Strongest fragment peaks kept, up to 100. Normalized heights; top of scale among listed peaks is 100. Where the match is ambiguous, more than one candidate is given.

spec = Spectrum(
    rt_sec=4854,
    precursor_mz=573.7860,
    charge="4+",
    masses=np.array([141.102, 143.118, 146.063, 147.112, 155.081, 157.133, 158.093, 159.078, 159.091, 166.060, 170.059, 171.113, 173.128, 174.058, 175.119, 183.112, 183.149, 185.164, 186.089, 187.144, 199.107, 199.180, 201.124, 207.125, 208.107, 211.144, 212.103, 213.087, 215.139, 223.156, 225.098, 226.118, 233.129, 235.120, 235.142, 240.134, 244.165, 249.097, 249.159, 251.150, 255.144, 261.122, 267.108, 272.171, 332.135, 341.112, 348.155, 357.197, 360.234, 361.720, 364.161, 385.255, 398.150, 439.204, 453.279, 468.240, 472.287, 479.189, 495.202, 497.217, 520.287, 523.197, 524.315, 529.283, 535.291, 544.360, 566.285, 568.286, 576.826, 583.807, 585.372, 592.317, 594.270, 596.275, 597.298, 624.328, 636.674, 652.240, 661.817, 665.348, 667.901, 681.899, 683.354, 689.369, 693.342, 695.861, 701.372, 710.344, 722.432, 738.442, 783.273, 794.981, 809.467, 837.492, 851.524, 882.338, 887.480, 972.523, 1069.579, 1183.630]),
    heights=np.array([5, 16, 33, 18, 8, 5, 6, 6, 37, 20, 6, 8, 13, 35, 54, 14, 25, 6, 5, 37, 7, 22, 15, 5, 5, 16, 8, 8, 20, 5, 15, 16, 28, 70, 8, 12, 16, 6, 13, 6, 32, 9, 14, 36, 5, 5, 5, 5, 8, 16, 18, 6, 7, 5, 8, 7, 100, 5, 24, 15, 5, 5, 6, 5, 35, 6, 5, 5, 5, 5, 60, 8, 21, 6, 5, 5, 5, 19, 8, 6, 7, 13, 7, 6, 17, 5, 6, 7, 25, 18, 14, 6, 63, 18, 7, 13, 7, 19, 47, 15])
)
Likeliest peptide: [Acetyl]-MDPHEMVVKNPYSHISIPR 99%
PTMs: acetylation on the N-terminus
Elemental formula: C101H158N28O29S2
Calculated monoisotopic mass: 2291.1191 Da
Precursor error: -1.8 ppm
Explained intensity: 67%
Bonds covered: 15 of 18
Source protein: Cysteine rich tail 1 (CYSRT1, A0A9L0S8N3)
Location: 144-162
Annotation: 146.06 is a1; 158.09 is y1-NH3; 173.13 is internal-IS-CO; 174.06 is b1; 175.12 is y1; 183.11 is internal-IS-H2O; 183.15 is internal-IP-CO; 201.12 is internal-IS; 207.13 is internal-PH-CO; 211.14 is internal-IP; 212.10 is internal-NP; 213.09 is internal-DP; 223.16 is internal-HI-CO; 225.10 is internal-SH; 233.13 is internal-PY-CO; 235.12 is internal-PH; 249.10 is internal-HE-H2O; 251.15 is internal-HI; 255.14 is y2-NH3; 261.12 is internal-PY; 267.11 is internal-HE; 272.17 is y2; 348.16 is internal-PYS; 357.20 is y9^3+; 361.72 is y6^2+; 364.16 is internal-PHE; 385.26 is y3; 398.15 is internal-HEM; 472.29 is y4; 479.19 is internal-DPHE; 495.20 is a4; 497.22 is internal-HEMV; 523.20 is b4; 535.29 is y9^2+; 583.81 is y10-NH3^2+; 585.37 is y5; 592.32 is y10^2+; 594.27 is internal-PHEMV; 652.24 is b5; 693.34 is internal-PHEMVV; 722.43 is y6; 783.27 is b6; 809.47 is y7; 882.34 is b7; 972.52 is y8; 1069.58 is y9; 1183.63 is y10

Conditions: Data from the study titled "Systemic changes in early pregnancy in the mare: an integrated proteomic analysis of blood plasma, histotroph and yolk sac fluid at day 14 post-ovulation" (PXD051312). Organism(s): Equus caballus. Protease used: trypsin. Precursors were fragmented using HCD.